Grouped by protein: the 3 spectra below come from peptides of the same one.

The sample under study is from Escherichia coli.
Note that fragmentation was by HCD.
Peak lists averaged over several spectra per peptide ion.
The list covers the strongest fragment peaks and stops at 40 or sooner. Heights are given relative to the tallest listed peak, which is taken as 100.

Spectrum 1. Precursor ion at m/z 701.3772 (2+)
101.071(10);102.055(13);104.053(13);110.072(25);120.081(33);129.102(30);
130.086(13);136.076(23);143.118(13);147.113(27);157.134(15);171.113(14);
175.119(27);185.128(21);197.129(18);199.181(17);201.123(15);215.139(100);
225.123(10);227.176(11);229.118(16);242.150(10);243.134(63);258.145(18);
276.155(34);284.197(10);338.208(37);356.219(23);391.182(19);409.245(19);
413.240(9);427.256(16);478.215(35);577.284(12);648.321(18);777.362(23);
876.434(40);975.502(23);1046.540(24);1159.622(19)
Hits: {"EILAVVEAVSN(+0.98)EK": "99%"}
Peak labels: 102.06 = a1, 129.10 = y1-H2O, 130.09 = y1-NH3, 143.12 = int. AV-CO, 147.11 = y1, 157.13 = int. LA-CO, 171.11 = int. AV, 185.13 = int. LA, 199.18 = int. IL-CO, 201.12 = int. VE-CO, 215.14 = a2, 225.12 = b2-H2O, 227.18 = int. IL, 229.12 = int. VE, 243.13 = b2, 258.15 = y2-H2O, 276.16 = y2, 284.20 = int. LAV, 338.21 = b3-H2O, 356.22 = b3, 391.18 = y3, 409.25 = b4-H2O, 427.26 = b4, 478.22 = y4, 577.28 = y5, 648.32 = y6, 777.36 = y7, 876.43 = y8, 975.50 = y9, 1046.54 = y10, 1159.62 = y11

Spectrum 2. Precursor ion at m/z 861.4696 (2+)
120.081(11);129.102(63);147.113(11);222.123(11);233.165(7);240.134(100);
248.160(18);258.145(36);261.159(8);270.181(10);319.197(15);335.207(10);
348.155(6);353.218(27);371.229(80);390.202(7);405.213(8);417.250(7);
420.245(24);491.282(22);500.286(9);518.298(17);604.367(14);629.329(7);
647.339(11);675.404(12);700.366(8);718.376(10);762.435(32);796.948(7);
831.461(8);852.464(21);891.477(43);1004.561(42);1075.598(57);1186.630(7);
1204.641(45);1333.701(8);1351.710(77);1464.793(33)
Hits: {"EKIFEALESALATATK": "99%"}
Peak labels: 120.08 = imm F, 129.10 = y1-H2O, 147.11 = y1, 233.17 = int. IF-CO, 240.13 = b2-H2O, 248.16 = y2, 258.15 = b2, 261.16 = int. IF, 319.20 = y3, 348.16 = int. FEA, 353.22 = b3-H2O, 371.23 = b3, 390.20 = int. IFE, 420.25 = y4, 491.28 = y5, 500.29 = b4-H2O, 518.30 = b4, 604.37 = y6, 629.33 = b5-H2O, 647.34 = b5, 675.40 = y7, 700.37 = b6-H2O, 718.38 = b6, 762.44 = y8, 796.95 = y15 2+, 831.46 = b7, 852.46 = precursor-H2O 2+, 891.48 = y9, 1004.56 = y10, 1075.60 = y11, 1186.63 = y12-H2O, 1204.64 = y12, 1333.70 = y13-H2O, 1351.71 = y13, 1464.79 = y14

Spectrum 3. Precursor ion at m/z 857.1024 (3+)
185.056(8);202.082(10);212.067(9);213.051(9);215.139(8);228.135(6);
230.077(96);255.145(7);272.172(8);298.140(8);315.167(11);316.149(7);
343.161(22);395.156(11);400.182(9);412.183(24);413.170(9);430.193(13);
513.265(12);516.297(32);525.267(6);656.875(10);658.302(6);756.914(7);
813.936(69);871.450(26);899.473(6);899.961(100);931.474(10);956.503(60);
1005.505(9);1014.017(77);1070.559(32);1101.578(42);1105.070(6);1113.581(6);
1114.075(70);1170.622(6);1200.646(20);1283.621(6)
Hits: {"DNISLDLGN(+0.98)NAEAVILREDMLPR": "90%", "DNISLDLGNN(+0.98)AEAVILREDMLPR": "5%"}
Same sequence; the site is what is uncertain.
Peak labels (top candidate): 202.08 = a2, 212.07 = b2-H2O, 213.05 = b2-NH3, 228.14 = int. NI, 230.08 = b2, 255.15 = y2-NH3, 272.17 = y2, 298.14 = int. SLD-H2O, 315.17 = a3, 316.15 = int. SLD, 343.16 = b3, 400.18 = int. LGN(+0.98)N, 412.18 = b4-H2O, 413.17 = b4-NH3, 430.19 = b4, 516.30 = y4, 525.27 = b5-H2O, 656.88 = y11 2+, 658.30 = b6, 756.91 = y13 2+, 813.94 = y14 2+, 871.45 = y15 2+, 899.96 = y16 2+, 956.50 = y17 2+, 1005.51 = y18-NH3 2+, 1014.02 = y18 2+, 1070.56 = y19 2+, 1105.07 = y20-H2O 2+, 1114.08 = y20 2+, 1170.62 = y21 2+

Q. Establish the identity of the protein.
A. Transcription termination/antitermination protein NusA (nusA, P0AFF6).

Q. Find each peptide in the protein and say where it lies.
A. EILAVVEAVSNEK (4-16), EKIFEALESALATATK (21-36), DNISLDLGNNAEAVILREDMLPR (148-170).

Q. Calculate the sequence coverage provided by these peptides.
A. Together they cover 52 out of 495 residues (11%).